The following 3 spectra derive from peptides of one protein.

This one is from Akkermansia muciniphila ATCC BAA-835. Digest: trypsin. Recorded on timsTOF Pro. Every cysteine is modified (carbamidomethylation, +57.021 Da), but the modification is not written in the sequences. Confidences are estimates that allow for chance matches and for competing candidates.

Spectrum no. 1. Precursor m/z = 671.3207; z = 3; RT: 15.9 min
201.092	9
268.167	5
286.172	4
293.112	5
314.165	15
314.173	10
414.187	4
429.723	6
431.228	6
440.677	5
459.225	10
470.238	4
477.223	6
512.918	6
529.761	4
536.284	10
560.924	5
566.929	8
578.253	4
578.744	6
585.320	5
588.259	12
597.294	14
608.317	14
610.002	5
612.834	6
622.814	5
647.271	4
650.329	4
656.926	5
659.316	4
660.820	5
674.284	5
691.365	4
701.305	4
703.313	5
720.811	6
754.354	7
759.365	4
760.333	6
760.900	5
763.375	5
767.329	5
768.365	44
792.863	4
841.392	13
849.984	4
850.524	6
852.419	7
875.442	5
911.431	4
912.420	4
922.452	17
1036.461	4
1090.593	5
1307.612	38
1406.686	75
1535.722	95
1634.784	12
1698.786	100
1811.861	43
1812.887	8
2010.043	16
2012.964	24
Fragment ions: 536.284 -> y4; 754.354 -> y6 +M(+15.99)A; 922.452 -> y8 +PA; 597.294 -> y10²⁺ +RD; 1307.612 -> y11 +N; 1406.686 -> y12 +V; 1535.722 -> y13 +E; 768.365 -> y13²⁺; 1698.786 -> y14 +Y; 1811.861 -> y15 +I; 314.173 -> b3 +EAI; 703.313 -> b12²⁺; 759.365 -> y13-H2O²⁺; 1634.784 -> y14-CH4SO; 841.392 -> y14-NH3²⁺; 459.225 -> b4-H2O; 588.259 -> b5-H2O; 286.172 -> a3; 293.112 -> YE internal
Best match: EAIYEVNRDPAM(+15.99)ADVFR
How sure: 99%

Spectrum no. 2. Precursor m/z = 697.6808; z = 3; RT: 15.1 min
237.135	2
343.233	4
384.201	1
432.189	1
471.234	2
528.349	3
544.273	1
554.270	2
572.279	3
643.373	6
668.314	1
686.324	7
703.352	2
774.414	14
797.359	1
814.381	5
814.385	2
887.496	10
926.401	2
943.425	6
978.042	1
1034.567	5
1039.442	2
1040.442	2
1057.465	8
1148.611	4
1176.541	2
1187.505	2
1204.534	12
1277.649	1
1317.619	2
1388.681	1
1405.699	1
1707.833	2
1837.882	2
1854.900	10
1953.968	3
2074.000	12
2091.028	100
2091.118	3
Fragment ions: 343.233 -> y3 +PVK; 528.349 -> y5 +GK; 643.373 -> y6 +D; 774.414 -> y7 +M; 887.496 -> y8 +L; 1034.567 -> y9 +F; 1148.611 -> y10 +N; 1277.649 -> y11 +E; 1405.699 -> y12 +Q; 703.352 -> y12²⁺; 1707.833 -> y15 +STN; 1854.900 -> y16 +F; 1953.968 -> y17 +V; 237.135 -> b2 +HV; 384.201 -> b3 +F; 471.234 -> b4 +S; 572.279 -> b5 +T; 686.324 -> b6 +N; 814.385 -> b7 +Q; 943.425 -> b8 +E; 1057.465 -> b9 +N; 1204.534 -> b10 +F; 1317.619 -> b11 +L; 1388.681 -> y12-NH3; 1837.882 -> y16-NH3; 554.270 -> b5-H2O; 668.314 -> b6-H2O; 797.359 -> b7-NH3; 926.401 -> b8-NH3; 1040.442 -> b9-NH3; 1187.505 -> b10-NH3; 1176.541 -> a10; 2091.028 -> parent; 432.189 -> MDGK internal
Best match: HVFSTNQENFLMDGKPVK
How sure: 99%

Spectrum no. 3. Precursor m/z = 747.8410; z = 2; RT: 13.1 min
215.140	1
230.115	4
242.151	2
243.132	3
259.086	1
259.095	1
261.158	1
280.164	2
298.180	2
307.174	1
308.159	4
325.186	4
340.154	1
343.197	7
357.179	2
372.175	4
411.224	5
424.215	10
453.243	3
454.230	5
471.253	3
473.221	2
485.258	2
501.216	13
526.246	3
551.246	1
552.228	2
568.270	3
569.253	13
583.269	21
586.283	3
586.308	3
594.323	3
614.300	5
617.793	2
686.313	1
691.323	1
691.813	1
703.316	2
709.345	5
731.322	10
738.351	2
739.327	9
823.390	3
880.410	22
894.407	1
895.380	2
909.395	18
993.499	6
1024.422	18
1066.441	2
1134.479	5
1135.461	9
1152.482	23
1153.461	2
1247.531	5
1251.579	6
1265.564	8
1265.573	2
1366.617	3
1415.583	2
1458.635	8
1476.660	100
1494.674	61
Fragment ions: 411.224 -> y3 +TYK; 526.246 -> y4 +D; 583.269 -> y5 +G; 909.395 -> y7 +YY; 1024.422 -> y8 +D; 1152.482 -> y9 +Q; 1265.573 -> y10 +I; 1366.617 -> y11 +T; 230.115 -> b2 +QT; 343.197 -> b3 +I; 471.253 -> b4 +Q; 586.283 -> b5 +D; 1134.479 -> y9-H2O; 1135.461 -> y9-NH3; 325.186 -> b3-H2O; 453.243 -> b4-H2O; 454.230 -> b4-NH3; 568.270 -> b5-H2O; 569.253 -> b5-NH3; 894.407 -> b7-H2O; 895.380 -> b7-NH3; 1066.441 -> b9-H2O; 739.327 -> parent-NH3²⁺; 1494.674 -> parent; 357.179 -> IQD internal
Best match: QTIQDYYGDTYK
How sure: 99%
Probable second peptide in the scan: IEEELGNDAVYGGK/2 at m/z 747.36, with 243.132 -> b2; 261.158 -> y3; 372.175 -> b3; 424.215 -> y4; 501.216 -> b4; 594.323 -> y6; 614.300 -> b5; 823.390 -> y8; 880.410 -> y9; 993.499 -> y10; 1251.579 -> y12

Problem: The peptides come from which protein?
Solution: Beta-galactosidase (Amuc_1686, B2UM60).

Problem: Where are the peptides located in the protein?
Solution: HVFSTNQENFLMDGKPVK (32-49), QTIQDYYGDTYK (350-361), EAIYEVNRDPAMADVFR (606-622).

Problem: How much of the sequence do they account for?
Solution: 6% of the sequence (47 out of 780 residues).